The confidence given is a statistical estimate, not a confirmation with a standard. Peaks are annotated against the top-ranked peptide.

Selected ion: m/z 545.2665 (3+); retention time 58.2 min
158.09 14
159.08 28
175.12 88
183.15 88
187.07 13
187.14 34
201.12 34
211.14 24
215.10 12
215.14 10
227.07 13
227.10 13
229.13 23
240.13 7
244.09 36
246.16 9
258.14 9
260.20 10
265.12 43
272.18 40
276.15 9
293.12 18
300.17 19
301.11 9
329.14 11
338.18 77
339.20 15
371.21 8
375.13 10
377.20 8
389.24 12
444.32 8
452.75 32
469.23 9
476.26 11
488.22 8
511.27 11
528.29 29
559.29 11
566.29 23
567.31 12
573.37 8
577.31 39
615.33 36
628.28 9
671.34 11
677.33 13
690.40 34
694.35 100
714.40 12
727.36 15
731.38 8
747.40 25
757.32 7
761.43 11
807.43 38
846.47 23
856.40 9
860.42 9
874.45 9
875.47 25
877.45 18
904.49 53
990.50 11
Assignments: 265.12 (a2); 615.33 (y5); 293.12 (b2); 877.45 (y7); 727.36 (y12-NH3 2+); 714.40 (y6); 389.24 (y3); 671.34 (y11 2+); 258.14 (y2-H2O); 276.15 (y2); 488.22 (b4-H2O); 757.32 (b6)
Putative peptide: YEVNNHYVPELEK
Reliability: 0.90
Chemical formula: C74H108N18O24
Theoretical neutral mass: 1632.7784 Da
Matched intensity: 14%
Bonds covered: 6 of 12
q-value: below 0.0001
Protein: CTP synthase (pyrG, Q1LPI8)
Protein positions: 474-486
Organism: Cupriavidus metallidurans
Likely co-fragmented peptide: GEPIQLDYR (2+), giving 175.12 (y1); 187.07 (b2); 338.18 (y2); 566.29 (y4); 694.35 (y5); 807.43 (y6); 904.49 (y7)

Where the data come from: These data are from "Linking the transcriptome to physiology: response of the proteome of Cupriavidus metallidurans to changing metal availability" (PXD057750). The specimen is from Cupriavidus metallidurans CH34. Sample conditions: medium: Tris-buffered mineral salt medium with sodium gluconate. The protease used was trypsin. Instrument used: Orbitrap Exploris 480. Fragmentation used: HCD.